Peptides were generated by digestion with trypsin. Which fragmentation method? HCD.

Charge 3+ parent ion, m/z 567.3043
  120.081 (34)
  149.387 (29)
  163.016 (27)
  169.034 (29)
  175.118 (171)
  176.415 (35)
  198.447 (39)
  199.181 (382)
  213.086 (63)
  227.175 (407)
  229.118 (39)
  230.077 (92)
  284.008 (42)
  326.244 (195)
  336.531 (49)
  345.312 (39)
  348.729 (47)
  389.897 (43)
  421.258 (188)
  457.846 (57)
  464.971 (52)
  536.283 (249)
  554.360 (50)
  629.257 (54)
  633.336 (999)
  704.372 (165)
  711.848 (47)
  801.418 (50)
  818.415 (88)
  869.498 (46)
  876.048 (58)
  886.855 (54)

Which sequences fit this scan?
ILVLDVNDNAPDFVR 0.99

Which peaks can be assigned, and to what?
y(1) = 175.12; y(3) = 421.26; y(4) = 536.28; y(5) = 633.34; y(6) = 704.37; y(7) = 818.42; b(2) = 227.18; b(3) = 326.24; b(5) = 554.36; a(2) = 199.18; internal-PD = 213.09; internal-LD = 229.12; internal-ND = 230.08; imm F = 120.08

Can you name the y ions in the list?
y1, y3, y4, y5, y6 and y7.